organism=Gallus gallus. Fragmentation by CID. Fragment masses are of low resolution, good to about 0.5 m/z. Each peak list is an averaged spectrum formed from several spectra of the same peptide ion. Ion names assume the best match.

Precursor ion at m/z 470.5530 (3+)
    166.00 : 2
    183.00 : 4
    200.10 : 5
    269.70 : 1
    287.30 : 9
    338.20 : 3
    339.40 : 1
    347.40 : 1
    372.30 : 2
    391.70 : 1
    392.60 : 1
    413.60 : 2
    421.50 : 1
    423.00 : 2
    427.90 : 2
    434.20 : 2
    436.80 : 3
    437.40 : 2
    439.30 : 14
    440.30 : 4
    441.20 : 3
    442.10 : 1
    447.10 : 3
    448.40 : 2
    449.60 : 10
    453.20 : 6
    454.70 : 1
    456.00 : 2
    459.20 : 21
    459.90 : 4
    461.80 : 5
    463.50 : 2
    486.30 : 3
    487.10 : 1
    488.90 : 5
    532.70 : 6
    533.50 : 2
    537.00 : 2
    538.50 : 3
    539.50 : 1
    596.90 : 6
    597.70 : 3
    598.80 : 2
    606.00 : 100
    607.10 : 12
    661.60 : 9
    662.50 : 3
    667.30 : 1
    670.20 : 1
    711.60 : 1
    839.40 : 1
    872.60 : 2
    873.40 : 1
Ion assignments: 183.00: b2-NH3; 200.10: b2; 338.20: y2; 434.20: b4; 436.80: b8 2+; 439.30: y3; 440.30: y3 13C; 486.30: b9 2+; 488.90: y8 2+; 596.90: y10-H2O 2+; 606.00: y10 2+; 661.60: y11-NH3 2+
Assignment: AQFSHGDEVTYR
Conf.: high
Modified residues: none
Monoisotopic mass: 1408.6371 Da
Matched intensity: 55%
Backbone bonds with an ion: 5 of 11